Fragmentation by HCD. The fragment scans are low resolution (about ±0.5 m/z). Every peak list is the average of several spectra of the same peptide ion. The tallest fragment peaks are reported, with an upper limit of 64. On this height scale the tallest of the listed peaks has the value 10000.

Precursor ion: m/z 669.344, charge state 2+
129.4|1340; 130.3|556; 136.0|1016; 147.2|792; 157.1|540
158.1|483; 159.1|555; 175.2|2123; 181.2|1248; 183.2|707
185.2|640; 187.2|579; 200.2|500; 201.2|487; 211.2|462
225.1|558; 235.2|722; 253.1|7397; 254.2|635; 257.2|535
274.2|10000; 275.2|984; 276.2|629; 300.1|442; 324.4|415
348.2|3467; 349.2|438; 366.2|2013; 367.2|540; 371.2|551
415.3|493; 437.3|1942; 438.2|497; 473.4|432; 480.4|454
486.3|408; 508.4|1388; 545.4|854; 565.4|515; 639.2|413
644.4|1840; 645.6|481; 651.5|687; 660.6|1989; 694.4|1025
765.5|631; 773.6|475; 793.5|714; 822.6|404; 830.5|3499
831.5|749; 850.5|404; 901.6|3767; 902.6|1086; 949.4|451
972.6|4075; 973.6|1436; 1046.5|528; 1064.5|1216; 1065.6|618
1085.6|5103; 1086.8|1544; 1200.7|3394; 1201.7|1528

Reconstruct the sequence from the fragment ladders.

For precursor m/z 669.344 and charge 2+: neutral mass 1336.673 Da.

y ions: C-terminus first, starting mass water plus a proton (19.018):
y1 175.2: +156.2 = R
y2 274.2: +99.0 = V
y? 545.4: +271.2 = a gap (could be D + R, in either order)
y? 644.4: +99.0 = V
y? 773.6: +129.2 = E
y? 830.5: +56.9 = G
y? 901.6: +71.1 = A
y? 972.6: +71.0 = A
y? 1085.6: +113.0 = L/I
y? 1200.7: +115.1 = D
Spacing between the final y ion and MH+: 137.0 = H

b series from the N-terminal end, starting value H+ (1.007):
b2 253.1: +252.1 = a gap (could be D + H, in either order)
b3 366.2: +113.1 = L/I
b4 437.3: +71.1 = A
b5 508.4: +71.1 = A
b6 565.4: +57.0 = G
b7 694.4: +129.0 = E
b8 793.5: +99.1 = V
b9 850.5: +57.0 = G
b10 949.4: +98.9 = V
b11 1064.5: +115.1 = D
Beyond the last b ion, up to the whole peptide (MH+, less water): 255.2 = a gap (could be R + V, in either order)

Record: peptide HDLAAGEVGVDVR, matched; mass 1336.674 Da, calculated. Caveat: nothing in these steps tells L from I.

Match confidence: 99%
Ion assignments: 157.1: y1-H2O | 175.2: y1 | 225.1: a2 | 235.2: b2-H2O | 253.1: b2 | 257.2: y2-NH3 | 274.2: y2 | 348.2: b3-H2O | 366.2: b3 | 367.2: b3 M+1 | 371.2: y3-H2O | 437.3: b4 | 438.2: b4 M+1 | 480.4: a5 | 508.4: b5 | 545.4: y5 | 565.4: b6 | 644.4: y6 | 645.6: y6 M+1 | 660.6: p-H2O++ | 694.4: b7 | 765.5: a8 | 773.6: y7 | 793.5: b8 | 830.5: y8 | 831.5: y8 M+1 | 850.5: b9 | 901.6: y9 | 902.6: y9 M+1 | 949.4: b10 | 972.6: y10 | 973.6: y10 M+1 | 1046.5: b11-H2O | 1064.5: b11 | 1065.6: b11 M+1 | 1085.6: y11 | 1086.8: y11 M+1 | 1200.7: y12 | 1201.7: y12 M+1